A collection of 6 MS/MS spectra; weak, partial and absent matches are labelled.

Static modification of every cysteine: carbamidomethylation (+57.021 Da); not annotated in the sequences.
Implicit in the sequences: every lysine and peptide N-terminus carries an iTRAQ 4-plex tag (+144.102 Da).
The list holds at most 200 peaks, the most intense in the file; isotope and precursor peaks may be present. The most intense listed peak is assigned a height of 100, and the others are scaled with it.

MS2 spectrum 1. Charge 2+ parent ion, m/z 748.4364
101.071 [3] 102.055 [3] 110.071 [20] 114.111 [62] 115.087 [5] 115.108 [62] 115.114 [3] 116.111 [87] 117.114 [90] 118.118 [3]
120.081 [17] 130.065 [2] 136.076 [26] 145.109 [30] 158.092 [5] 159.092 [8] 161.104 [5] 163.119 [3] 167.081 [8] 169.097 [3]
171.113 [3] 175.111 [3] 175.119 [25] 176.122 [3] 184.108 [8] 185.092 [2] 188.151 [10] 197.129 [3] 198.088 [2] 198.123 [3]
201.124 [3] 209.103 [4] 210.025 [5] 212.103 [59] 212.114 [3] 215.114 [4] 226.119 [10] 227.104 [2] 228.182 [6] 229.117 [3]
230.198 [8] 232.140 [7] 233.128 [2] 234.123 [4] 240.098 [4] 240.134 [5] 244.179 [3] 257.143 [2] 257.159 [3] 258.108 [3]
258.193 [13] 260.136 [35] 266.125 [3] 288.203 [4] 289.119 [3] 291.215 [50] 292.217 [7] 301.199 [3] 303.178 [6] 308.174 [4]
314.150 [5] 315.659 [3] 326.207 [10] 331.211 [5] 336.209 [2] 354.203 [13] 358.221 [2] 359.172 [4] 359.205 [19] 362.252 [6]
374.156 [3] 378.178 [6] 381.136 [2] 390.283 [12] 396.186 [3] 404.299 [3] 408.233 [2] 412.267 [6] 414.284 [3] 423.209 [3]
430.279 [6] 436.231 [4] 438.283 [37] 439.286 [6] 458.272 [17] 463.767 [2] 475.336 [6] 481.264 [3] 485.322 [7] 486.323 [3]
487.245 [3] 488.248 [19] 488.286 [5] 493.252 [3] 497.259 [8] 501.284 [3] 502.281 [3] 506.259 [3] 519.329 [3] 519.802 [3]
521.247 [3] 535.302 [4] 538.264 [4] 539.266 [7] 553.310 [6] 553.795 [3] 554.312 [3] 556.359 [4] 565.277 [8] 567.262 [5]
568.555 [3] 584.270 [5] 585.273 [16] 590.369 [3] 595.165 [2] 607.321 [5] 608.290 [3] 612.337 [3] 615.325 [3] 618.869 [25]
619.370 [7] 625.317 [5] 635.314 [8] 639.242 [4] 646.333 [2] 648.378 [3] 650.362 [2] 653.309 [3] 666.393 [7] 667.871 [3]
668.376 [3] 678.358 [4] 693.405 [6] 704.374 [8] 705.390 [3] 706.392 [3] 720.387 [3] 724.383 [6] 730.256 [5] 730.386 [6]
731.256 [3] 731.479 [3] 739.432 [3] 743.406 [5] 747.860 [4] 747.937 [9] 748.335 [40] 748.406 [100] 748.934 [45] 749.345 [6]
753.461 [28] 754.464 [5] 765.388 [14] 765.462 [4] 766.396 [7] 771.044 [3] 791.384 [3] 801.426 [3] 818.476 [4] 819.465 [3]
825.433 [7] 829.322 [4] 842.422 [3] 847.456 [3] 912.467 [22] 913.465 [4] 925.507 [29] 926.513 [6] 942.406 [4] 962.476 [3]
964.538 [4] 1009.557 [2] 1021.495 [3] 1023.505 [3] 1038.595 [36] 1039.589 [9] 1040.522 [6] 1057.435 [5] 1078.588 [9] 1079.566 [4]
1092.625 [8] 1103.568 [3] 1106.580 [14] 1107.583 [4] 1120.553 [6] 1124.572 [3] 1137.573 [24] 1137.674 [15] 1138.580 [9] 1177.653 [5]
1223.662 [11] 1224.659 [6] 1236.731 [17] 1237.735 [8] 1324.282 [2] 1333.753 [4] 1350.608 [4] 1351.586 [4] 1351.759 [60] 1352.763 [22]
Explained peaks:
immonium E 102.055
reporter ion 114.111
reporter ion 115.108
reporter ion 115.114
reporter ion 116.111
reporter ion 117.114
reporter ion M+1 118.118
cleaved tag 145.109
a1+ 232.140
b1+ 260.136
y1+ 291.215
y1+ M+1 292.217
a2+ 331.211
b2+ 359.205
y2+ 390.283
a3+ 430.279
b3+ 458.272
y3+ 519.329
y8++ 519.802
y10++ 618.869
y10++ M+1 619.370
y5+ 731.479
precursor-H2O++ 739.432
b6+ 765.388
b6+ M+1 766.396
y7+ 925.507
y7+ M+1 926.513
y8+ 1038.595
a9+ 1078.588
b9+ 1106.580
b9+ M+1 1107.583
y10+ 1236.731
y10+ M+1 1237.735
Hits:
  DVVLGDLVEVK with a sodium ion in place of a proton (+21.982 Da) (unlocalised) (90%)
Precursor neutral mass: 1494.858 Da

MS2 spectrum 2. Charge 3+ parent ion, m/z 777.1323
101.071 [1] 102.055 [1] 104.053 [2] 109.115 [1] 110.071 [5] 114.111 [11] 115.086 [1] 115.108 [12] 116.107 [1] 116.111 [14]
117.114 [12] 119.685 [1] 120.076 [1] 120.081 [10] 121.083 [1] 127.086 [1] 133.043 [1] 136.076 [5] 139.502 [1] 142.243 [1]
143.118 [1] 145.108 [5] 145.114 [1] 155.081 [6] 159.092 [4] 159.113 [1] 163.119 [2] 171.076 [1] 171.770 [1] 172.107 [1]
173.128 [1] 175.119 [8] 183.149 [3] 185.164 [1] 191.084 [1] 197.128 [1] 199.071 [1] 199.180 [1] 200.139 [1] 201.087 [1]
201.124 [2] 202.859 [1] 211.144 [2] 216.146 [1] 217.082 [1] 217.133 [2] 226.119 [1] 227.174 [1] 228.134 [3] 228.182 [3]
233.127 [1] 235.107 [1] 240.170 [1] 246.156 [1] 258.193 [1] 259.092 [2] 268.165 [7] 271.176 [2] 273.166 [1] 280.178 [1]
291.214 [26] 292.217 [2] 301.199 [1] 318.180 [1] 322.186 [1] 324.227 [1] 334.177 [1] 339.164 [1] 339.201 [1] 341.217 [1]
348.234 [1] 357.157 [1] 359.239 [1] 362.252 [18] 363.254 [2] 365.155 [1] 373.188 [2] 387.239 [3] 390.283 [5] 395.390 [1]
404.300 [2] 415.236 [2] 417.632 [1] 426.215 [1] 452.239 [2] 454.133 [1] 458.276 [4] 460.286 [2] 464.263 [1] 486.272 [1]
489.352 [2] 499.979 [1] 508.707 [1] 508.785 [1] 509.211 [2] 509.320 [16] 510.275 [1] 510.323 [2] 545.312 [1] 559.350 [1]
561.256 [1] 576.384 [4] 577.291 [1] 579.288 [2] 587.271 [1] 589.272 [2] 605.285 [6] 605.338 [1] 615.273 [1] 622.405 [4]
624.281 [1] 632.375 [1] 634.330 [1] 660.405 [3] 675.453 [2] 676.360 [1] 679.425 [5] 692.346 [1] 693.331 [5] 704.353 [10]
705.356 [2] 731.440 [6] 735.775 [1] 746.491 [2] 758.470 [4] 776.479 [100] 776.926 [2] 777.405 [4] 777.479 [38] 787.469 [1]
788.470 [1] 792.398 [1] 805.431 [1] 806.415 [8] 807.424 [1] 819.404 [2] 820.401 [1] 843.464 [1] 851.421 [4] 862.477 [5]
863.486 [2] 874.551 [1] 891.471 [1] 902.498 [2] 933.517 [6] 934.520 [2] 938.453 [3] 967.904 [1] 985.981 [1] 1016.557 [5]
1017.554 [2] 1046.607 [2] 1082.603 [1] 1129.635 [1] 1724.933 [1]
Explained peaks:
immonium Q 101.071
reporter ion 114.111
reporter ion 115.108
reporter ion 116.107
reporter ion 116.111
reporter ion 117.114
immonium F 120.081
immonium F M+1 121.083
cleaved tag 145.108
b1+ 216.146
y4-NH3++ 280.178
y1+ 291.214
y1+ M+1 292.217
int(LPL) 324.227
int(LVQ) 341.217
y2+ 390.283
b3+ 464.263
y3+ 489.352
y4-NH3+ 559.350
y4+ 576.384
b4+ 579.288
y5+ 675.453
b5+ 693.331
y6+ 746.491
b6+ 806.415
b6+ M+1 807.424
y7+ 874.551
b8+ 1016.557
b8+ M+1 1017.554
b9+ 1129.635
Hits:
  ATFN[+0.9840]NLPLLVQVQAVSVVK (95%)
Monoisotopic mass: 2328.3661 Da; Precursor neutral mass: 2328.375 Da

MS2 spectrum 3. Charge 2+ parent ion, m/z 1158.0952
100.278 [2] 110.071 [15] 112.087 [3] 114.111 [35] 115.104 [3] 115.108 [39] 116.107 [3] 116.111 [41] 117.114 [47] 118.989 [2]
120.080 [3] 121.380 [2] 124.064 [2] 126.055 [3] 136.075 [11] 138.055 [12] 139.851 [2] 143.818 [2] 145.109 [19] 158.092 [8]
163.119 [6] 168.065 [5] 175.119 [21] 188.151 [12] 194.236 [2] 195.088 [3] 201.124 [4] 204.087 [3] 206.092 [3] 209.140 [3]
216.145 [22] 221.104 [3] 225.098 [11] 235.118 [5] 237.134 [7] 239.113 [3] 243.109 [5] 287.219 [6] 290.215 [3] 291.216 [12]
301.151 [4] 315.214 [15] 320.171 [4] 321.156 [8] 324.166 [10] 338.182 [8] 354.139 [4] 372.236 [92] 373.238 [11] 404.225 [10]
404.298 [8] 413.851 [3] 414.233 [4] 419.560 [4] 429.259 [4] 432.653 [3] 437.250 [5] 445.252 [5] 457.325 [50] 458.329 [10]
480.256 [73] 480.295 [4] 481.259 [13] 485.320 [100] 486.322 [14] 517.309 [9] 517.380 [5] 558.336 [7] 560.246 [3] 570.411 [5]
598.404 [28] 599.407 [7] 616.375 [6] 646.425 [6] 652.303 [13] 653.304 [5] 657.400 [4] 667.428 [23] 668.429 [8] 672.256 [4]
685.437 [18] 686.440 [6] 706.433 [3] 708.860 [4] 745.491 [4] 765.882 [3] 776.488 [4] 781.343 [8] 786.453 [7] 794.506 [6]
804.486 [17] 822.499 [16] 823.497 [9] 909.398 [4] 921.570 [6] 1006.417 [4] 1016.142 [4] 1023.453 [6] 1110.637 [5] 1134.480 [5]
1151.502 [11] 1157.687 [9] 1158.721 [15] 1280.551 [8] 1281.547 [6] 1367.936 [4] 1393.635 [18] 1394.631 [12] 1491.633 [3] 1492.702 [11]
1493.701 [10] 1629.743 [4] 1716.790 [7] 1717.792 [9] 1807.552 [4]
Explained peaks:
immonium H 110.071
immonium R-NH3 112.087
reporter ion 114.111
reporter ion 115.104
reporter ion 115.108
reporter ion 116.107
reporter ion 116.111
reporter ion 117.114
immonium Y 136.075
cleaved tag 145.109
y1-NH3+ 158.092
y1+ 175.119
a1+ 188.151
int(IS) 201.124
int(HV-CO) 209.140
b1+ 216.145
int(SH) 225.098
int(HV) 237.134
int(QN) 243.109
a2+ 287.219
b2+ 315.214
y2-H2O+ 320.171
y2-NH3+ 321.156
int(SHV) 324.166
y2+ 338.182
b3+ 372.236
b3+ M+1 373.238
int(ISHV) 437.250
a4+ 457.325
a4+ M+1 458.329
y4+ 480.256
y4+ M+1 481.259
b4+ 485.320
b4+ M+1 486.322
a5+ 570.411
b5+ 598.404
b5+ M+1 599.407
y6+ 652.303
y6+ M+1 653.304
b6-H2O+ 667.428
b6-H2O+ M+1 668.429
b6+ 685.437
b6+ M+1 686.440
y7+ 781.343
b7-H2O+ 804.486
b7+ 822.499
b7+ M+1 823.497
y8+ 909.398
b8+ 921.570
y9-NH3+ 1006.417
y9+ 1023.453
y10-NH3+ 1134.480
y10+ 1151.502
y11+ 1280.551
y11+ M+1 1281.547
y12+ 1393.635
y12+ M+1 1394.631
y13+ 1492.702
y13+ M+1 1493.701
y15+ 1716.790
y15+ M+1 1717.792
Hits:
  AVGLISHVLEQNQEGDAAYR picked at isotope +1 (99%)
Monoisotopic mass: 2313.1835 Da; Precursor neutral mass: 2314.176 Da (M+1 peak)

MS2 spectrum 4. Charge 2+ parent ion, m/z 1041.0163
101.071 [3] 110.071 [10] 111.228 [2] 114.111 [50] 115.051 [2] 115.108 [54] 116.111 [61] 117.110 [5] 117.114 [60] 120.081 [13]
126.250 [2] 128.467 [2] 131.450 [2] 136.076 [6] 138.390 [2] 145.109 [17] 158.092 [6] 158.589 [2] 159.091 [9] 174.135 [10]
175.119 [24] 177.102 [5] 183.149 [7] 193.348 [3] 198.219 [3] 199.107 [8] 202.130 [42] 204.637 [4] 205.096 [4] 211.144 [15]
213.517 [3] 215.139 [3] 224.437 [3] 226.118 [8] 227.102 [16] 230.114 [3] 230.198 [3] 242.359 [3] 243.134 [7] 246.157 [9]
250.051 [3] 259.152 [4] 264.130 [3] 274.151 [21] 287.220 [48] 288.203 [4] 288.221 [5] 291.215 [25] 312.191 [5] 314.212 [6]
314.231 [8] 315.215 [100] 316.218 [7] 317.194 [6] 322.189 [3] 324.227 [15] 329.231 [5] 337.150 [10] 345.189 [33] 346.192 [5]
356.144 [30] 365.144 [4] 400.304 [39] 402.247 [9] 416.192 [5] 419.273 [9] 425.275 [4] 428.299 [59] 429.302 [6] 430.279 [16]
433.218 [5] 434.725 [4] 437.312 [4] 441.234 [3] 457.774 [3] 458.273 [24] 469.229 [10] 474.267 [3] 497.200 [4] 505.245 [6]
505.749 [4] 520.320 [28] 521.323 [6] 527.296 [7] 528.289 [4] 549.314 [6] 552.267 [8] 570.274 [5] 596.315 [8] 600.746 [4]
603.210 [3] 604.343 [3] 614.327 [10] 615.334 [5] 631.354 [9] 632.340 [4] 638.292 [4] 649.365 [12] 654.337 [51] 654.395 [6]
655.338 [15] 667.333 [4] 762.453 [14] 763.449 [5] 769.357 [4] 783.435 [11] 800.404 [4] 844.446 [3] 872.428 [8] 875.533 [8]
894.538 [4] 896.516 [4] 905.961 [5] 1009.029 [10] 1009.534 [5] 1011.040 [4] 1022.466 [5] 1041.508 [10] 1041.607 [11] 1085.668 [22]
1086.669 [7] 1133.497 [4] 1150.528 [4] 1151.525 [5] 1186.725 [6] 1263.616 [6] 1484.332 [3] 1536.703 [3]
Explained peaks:
immonium Q 101.071
reporter ion 114.111
reporter ion 115.108
reporter ion 116.111
reporter ion 117.110
reporter ion 117.114
immonium F 120.081
cleaved tag 145.109
y1-NH3+ 158.092
immonium W 159.091
y1+ 175.119
a1+ 246.157
b1+ 274.151
a2+ 317.194
y2+ 322.189
b2+ 345.189
b2+ M+1 346.192
a3+ 430.279
y3-NH3+ 433.218
b3+ 458.273
b4-H2O+ 527.296
a5+ 604.343
b5-H2O+ 614.327
b5-H2O+ M+1 615.334
b5+ 632.340
y5+ 654.337
y5+ M+1 655.338
y6+ 769.357
b6-H2O+ 800.404
y9+ 1022.466
y10-NH3+ 1133.497
y10+ 1150.528
y10+ M+1 1151.525
y11+ 1263.616
y13+ 1536.703
Hits:
  EALSSWLQD[-18.0106]GVDGFQFR (75%)
  EALSSWLQDGVD[-18.0106]GFQFR (10%)
Precursor neutral mass: 2080.018 Da

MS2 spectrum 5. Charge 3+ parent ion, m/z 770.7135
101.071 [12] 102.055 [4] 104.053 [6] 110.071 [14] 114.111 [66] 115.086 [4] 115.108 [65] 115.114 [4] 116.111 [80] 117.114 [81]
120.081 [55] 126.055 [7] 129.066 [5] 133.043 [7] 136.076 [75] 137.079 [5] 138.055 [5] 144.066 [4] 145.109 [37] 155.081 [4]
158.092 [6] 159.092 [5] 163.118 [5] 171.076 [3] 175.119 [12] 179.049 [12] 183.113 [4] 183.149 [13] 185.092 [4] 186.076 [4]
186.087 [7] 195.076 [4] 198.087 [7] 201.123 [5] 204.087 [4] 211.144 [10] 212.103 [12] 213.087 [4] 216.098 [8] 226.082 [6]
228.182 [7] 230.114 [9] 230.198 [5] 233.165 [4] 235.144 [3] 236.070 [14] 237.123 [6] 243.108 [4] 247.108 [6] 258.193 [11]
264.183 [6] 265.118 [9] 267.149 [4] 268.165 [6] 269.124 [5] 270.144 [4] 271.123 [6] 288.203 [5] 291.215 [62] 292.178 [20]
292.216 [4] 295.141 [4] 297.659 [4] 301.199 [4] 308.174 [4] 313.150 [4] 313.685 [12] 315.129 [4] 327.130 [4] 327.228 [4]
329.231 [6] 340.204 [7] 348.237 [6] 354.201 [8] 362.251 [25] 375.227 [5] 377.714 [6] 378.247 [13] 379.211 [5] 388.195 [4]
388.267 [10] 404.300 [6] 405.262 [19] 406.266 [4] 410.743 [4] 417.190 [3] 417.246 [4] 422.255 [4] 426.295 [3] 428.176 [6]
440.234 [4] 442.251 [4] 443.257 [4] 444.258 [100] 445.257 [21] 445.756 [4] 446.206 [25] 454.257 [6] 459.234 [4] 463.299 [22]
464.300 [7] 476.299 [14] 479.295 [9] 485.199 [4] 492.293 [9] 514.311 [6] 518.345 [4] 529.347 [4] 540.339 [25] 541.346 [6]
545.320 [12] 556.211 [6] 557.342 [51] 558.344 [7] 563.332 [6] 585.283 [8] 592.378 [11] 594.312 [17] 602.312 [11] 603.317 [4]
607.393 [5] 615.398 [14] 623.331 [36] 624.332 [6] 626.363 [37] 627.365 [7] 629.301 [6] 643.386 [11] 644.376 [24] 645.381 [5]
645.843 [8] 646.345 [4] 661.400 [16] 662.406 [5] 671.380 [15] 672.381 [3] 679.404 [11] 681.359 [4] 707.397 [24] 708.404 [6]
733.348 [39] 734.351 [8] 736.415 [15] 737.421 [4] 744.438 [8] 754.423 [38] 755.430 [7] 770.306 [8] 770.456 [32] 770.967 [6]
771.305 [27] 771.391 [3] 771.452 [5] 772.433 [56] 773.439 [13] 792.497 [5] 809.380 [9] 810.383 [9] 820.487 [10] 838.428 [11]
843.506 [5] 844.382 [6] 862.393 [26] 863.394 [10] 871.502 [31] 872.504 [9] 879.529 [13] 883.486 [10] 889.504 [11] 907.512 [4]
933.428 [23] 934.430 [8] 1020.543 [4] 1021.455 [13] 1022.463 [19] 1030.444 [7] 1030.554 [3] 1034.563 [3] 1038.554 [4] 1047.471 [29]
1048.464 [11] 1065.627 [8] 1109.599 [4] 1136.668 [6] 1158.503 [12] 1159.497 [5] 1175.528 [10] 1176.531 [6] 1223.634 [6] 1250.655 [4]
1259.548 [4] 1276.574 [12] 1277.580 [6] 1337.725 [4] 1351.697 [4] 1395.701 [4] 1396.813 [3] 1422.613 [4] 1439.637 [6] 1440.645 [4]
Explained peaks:
immonium Q 101.071
immonium E 102.055
immonium M 104.053
reporter ion 114.111
reporter ion 115.108
reporter ion 115.114
reporter ion 116.111
reporter ion 117.114
immonium C(cam) 133.043
immonium Y 136.076
immonium Y M+1 137.079
cleaved tag 145.109
int(NA-CO) 158.092
y1+ 179.049
int(IS-H2O) 183.113
int(PL-CO) 183.149
int(NA) 186.087
int(SQ-H2O) 198.087
int(IS) 201.123
int(PL) 211.144
int(TQ-H2O) 212.103
int(SQ) 216.098
int(TQ) 230.114
a1+ 230.198
y2+ 236.070
int(YT-CO) 237.123
int(QN) 243.108
int(YT-H2O) 247.108
b1+ 258.193
int(YT) 265.118
int(PLG) 268.165
int(NAE) 315.129
b2+ 329.231
int(EMR) 417.190
b3+ 444.258
b3+ M+1 445.257
y4+ 446.206
a4+ 529.347
b4+ 557.342
b4+ M+1 558.344
y5-NH3+ 585.283
y5+ 602.312
y5+ M+1 603.317
b5-H2O+ 626.363
b5-H2O+ M+1 627.365
b5+ 644.376
b5+ M+1 645.381
y6+ 733.348
y6+ M+1 734.351
a6+ 744.438
b6-H2O+ 754.423
b6-H2O+ M+1 755.430
b6+ 772.433
b6+ M+1 773.439
a7+ 843.506
y7-H2O+ 844.382
y7+ 862.393
y7+ M+1 863.394
b7+ 871.502
b7+ M+1 872.504
y8+ 933.428
y8+ M+1 934.430
y9-NH3+ 1030.444
b8+ 1034.563
y9+ 1047.471
y10-NH3+ 1158.503
y10-NH3+ M+1 1159.497
y10+ 1175.528
y10+ M+1 1176.531
y11-NH3+ 1259.548
y11+ 1276.574
y11+ M+1 1277.580
y12-NH3+ 1422.613
y12+ 1439.637
y12+ M+1 1440.645
Hits:
  IADISQVYTQNAEMRPLGC (99%)
Monoisotopic mass: 2309.1266 Da; Precursor neutral mass: 2309.119 Da

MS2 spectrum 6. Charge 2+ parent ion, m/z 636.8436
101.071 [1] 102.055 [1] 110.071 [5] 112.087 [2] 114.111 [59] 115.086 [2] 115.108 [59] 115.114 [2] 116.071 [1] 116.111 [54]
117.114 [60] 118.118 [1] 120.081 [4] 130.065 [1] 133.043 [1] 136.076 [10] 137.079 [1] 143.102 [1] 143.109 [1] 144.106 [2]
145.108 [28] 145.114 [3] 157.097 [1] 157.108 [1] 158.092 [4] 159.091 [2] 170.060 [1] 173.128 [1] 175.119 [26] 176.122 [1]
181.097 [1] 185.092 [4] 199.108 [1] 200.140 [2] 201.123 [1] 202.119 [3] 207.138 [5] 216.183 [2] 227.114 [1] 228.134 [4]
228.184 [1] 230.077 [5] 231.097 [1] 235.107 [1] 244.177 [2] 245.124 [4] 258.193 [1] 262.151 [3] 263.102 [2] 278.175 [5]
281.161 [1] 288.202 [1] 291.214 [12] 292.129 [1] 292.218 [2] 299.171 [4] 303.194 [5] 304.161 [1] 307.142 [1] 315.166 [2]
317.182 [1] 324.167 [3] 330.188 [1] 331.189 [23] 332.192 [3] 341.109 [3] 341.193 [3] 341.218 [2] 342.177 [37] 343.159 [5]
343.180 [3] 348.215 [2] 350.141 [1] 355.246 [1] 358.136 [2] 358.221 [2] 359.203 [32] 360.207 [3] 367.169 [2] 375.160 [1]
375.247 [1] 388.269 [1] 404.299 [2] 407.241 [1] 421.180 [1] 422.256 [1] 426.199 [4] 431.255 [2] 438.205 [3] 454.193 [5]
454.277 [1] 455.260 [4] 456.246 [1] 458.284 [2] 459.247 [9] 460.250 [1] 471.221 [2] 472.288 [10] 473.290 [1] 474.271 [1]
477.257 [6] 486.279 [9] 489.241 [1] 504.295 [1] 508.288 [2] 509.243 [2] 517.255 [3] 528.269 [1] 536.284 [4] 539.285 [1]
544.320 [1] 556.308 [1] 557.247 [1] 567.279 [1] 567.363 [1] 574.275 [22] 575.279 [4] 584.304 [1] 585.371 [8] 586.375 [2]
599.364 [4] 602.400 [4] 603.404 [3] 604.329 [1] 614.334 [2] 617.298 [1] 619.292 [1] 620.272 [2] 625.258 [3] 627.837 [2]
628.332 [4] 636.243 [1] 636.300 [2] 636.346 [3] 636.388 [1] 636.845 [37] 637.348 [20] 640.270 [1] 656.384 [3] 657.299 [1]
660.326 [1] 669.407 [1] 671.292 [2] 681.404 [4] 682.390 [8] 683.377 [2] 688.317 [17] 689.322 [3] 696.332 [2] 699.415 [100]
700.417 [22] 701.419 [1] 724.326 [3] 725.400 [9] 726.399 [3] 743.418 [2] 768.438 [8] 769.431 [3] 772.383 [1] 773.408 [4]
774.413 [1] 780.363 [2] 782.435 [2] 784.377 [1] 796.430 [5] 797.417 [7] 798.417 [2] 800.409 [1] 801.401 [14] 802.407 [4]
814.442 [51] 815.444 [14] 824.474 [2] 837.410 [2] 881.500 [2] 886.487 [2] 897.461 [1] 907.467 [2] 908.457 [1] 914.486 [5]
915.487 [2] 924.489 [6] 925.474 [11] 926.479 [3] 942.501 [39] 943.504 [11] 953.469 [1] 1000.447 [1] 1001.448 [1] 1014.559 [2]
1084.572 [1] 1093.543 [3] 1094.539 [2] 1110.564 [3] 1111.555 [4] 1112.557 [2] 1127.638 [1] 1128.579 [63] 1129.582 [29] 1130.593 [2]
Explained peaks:
immonium Q 101.071
immonium R-NH3 112.087
reporter ion 114.111
reporter ion 115.108
reporter ion 115.114
reporter ion 116.111
reporter ion 117.114
reporter ion M+1 118.118
cleaved tag 145.108
int(PS-CO) 157.097
y1-H2O+ 157.108
y1-NH3+ 158.092
immonium W 159.091
y1+ 175.119
y1+ M+1 176.122
int(PS) 185.092
y4-NH3++ 228.134
int(N[+0.9840]N) 230.077
y2-NH3+ 245.124
y2+ 262.151
a1+ 303.194
b1+ 331.189
b1+ M+1 332.192
y3-H2O+ 341.193
int(NLL) 341.218
y3-NH3+ 342.177
int(N[+0.9840]NL) 343.159
y3-NH3+ M+1 343.180
int(QN[+0.9840]N) 358.136
y3+ 359.203
y3+ M+1 360.207
a2+ 431.255
y4-H2O+ 454.277
y4-NH3+ 455.260
int(N[+0.9840]NLL) 456.246
b2+ 459.247
b2+ M+1 460.250
int(QN[+0.9840]NL) 471.221
y4+ 472.288
y4+ M+1 473.290
b3-NH3+ 557.247
y5-H2O+ 567.363
b3+ 574.275
b3+ M+1 575.279
y5+ 585.371
y5+ M+1 586.375
precursor-H2O++ 627.837
precursor-NH3++ 628.332
precursor++ 636.845
precursor++ M+1 637.348
a4+ 660.326
b4-NH3+ 671.292
y6-H2O+ 681.404
y6-NH3+ 682.390
b4+ 688.317
b4+ M+1 689.322
y6+ 699.415
y6+ M+1 700.417
y6+ M+2 701.419
a5+ 773.408
a5+ M+1 774.413
b5-NH3+ 784.377
y7-H2O+ 796.430
y7-NH3+ 797.417
y7-NH3+ M+1 798.417
b5+ 801.401
b5+ M+1 802.407
y7+ 814.442
y7+ M+1 815.444
a6+ 886.487
b6-NH3+ 897.461
b6+ 914.486
b6+ M+1 915.487
y8-H2O+ 924.489
y8-NH3+ 925.474
y8-NH3+ M+1 926.479
y8+ 942.501
y8+ M+1 943.504
Hits:
  WQN[+0.9840]NLLPSR (99%)
Monoisotopic mass: 1271.6744 Da; Precursor neutral mass: 1271.673 Da

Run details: This one is from Mus musculus. Conditions of this sample: material: sperm; itraq mix: Cmtm4 knockout and wild type. The digesting enzyme was trypsin. Which instrument? Q Exactive.